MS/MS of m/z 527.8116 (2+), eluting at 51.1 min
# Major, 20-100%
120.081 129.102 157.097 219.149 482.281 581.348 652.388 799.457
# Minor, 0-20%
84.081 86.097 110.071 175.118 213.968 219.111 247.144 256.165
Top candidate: GVVFAVAHVR
Reliability: very high
Mods: none
Monoisotopic mass: 1053.6083 Da
Error: +0.3 ppm
Backbone bonds with an ion: 6 of 9
Order not fixed by the main ion series: G1-V2, A7-V9
Matched peaks:
  110.071 imm. H
  120.081 imm. F
  129.102 a2
  157.097 b2
  175.118 y1
  219.111 int FA
  219.149 int VF-CO
  247.144 int VF
  256.165 b3
  482.281 y4
  581.348 y5
  652.388 y6
  799.457 y7

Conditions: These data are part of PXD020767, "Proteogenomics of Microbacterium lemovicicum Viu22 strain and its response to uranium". Derived from Microbacterium sp. LEw-1055. Conditions of this sample: strain: Viu22. Enzymatic digestion was performed using trypsin. Acquisition instrument: Q Exactive HF.